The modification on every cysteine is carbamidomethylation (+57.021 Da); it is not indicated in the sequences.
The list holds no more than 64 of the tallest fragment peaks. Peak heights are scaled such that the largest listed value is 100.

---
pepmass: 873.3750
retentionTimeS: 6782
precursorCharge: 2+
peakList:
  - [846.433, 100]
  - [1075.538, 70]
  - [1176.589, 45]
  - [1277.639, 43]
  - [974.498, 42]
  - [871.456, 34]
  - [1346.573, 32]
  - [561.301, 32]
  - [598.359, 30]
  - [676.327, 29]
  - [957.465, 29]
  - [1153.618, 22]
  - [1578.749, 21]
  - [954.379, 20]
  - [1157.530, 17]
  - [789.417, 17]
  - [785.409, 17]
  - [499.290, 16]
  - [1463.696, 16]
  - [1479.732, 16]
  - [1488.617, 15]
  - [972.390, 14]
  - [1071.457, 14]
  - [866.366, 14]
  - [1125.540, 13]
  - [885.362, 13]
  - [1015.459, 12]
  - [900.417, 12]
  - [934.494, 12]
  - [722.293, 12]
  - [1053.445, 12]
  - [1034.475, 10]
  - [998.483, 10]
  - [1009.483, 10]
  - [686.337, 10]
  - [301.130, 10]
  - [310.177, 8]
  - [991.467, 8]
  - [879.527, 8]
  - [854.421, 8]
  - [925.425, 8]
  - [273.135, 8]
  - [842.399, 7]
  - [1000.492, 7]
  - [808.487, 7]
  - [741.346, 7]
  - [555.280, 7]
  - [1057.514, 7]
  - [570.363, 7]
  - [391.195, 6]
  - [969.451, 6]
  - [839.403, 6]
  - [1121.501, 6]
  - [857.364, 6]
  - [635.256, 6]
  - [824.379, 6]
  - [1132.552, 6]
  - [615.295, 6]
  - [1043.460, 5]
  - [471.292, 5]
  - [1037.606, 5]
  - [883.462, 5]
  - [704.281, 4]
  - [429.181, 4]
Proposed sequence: LDKEEAVDDESDFSF
Probability correct: 85%
PTMs: none
Formula: C75H108N16O32
Calculated mass: 1744.7316 Da
Precursor mass error: +2.2 ppm
Protein match: Microneme protein MIC11 (BN1205_044690, B9PUW8)
Protein positions: 112-126
Species: Toxoplasma gondii
Residues the ladder does not order: L1-E5, E10-D12, F13-F15
What each peak is: 615.295 (b5); 686.337 (b6); 785.409 (b7); 900.417 (b8); 1015.459 (b9); 1346.573 (b12)

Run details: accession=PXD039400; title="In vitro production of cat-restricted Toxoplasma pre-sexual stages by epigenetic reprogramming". Organisms in this study: Homo sapiens and Toxoplasma gondii RH. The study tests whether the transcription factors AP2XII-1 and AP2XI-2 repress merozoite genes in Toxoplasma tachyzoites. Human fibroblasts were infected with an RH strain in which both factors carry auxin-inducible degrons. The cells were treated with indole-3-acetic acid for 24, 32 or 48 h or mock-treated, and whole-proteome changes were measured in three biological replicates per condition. The sample: strain: RH AP2XII-1 mAID / AP2XI-2 mAID; material: infected human foreskin fibroblast cells; genotype: AP2XII-1 and AP2XI-2 conditional double knockdown (auxin-inducible degron); treatment: indole-3-acetic acid (AP2 depletion); time: 48 h; medium: DMEM with 10% fetal bovine serum. Enzymatic digestion was performed using trypsin. The mass spectrometer used for acquisition was Q Exactive HF.